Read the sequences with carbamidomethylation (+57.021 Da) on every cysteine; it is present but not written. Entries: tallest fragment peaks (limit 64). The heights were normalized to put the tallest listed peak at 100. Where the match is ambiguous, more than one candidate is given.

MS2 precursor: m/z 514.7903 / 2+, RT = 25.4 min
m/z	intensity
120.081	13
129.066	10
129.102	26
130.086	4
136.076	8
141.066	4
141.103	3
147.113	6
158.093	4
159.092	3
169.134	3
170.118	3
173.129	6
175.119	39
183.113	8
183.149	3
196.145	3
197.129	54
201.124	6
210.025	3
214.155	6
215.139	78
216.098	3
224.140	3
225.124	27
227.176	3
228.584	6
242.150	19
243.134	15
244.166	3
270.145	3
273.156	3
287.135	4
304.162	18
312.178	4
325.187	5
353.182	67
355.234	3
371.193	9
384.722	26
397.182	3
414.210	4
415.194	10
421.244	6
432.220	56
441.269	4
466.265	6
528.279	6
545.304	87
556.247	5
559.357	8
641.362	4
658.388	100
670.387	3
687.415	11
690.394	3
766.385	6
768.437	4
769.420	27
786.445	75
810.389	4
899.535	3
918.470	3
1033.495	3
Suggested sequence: ELQLLQER
Estimated probability: 0.99
PTMs: none
Species: Homo sapiens
Residues whose order the peaks leave open: none
Peaks accounted for:
158.09 y1-17
175.12 y1
214.16 int LQ-28
215.14 a2
225.12 b2-18
227.18 int LL
242.15 int LQ
243.13 b2
273.16 y4^2
287.14 y2-17
304.16 y2
353.18 b3-18
355.23 int LQL
371.19 b3
384.72 y6-18^2
414.21 y3-18
415.19 y3-17
432.22 y3
441.27 y7-18^2
466.27 b4-18
528.28 y4-17
545.30 y4
641.36 y5-17
658.39 y5
768.44 y6-18
769.42 y6-17
786.45 y6
899.54 y7

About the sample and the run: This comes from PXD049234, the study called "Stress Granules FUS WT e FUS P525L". The origin of the sample is Homo sapiens. Recorded for this sample: material: stress granule immunoprecipitate; genotype: FUS P525L; treatment: anti-GFP pull-down (GFP-G3BP1); stress: sodium arsenite 0.5 mM. Digestion of the proteins employed trypsin. Instrument: Orbitrap Exploris 480 (fragmentation by HCD).